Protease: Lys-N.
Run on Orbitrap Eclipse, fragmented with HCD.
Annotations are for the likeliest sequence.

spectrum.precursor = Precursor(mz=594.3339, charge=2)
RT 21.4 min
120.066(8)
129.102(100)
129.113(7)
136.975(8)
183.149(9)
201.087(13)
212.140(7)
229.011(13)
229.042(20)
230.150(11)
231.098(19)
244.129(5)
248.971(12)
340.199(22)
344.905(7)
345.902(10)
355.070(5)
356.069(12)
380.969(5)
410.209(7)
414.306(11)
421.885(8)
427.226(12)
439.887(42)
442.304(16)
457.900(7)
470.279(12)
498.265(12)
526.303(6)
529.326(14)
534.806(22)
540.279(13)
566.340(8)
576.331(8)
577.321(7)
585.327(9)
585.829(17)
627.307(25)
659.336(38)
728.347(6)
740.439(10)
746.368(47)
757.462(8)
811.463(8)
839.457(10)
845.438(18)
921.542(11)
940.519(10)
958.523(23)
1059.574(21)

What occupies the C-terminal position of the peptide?
Threonine (T).

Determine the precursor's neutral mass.
Neutral mass: 1186.653 Da; formula: (m/z − 1.00728) × 2.

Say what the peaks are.
120.07 -> y1, 659.34 -> y6, 746.37 -> y7, 845.44 -> y8, 958.52 -> y9, 1059.57 -> y10, 230.15 -> b2, 442.30 -> b4, 529.33 -> b5, 740.44 -> b7, 470.28 -> b9²⁺, 534.81 -> b10²⁺, 231.10 -> y2-H2O, 728.35 -> y7-H2O, 940.52 -> y9-H2O, 212.14 -> b2-H2O, 921.54 -> b9-H2O, 414.31 -> a4, 585.33 -> precursor-H2O²⁺, 585.83 -> precursor-NH3²⁺, 201.09 -> internal-AE, 340.20 -> internal-PNK, 540.28 -> internal-PNKAE

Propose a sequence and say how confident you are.
KTLVSPNKAET (99%)

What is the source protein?
Breast carcinoma-amplified sequence 1 (BCAS1, O75363), residues 292 to 302.

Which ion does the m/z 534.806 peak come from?
At m/z 534.806 the ion is b10²⁺, which denotes the first 10 residues (KTLVSPNKAE), charge 2+.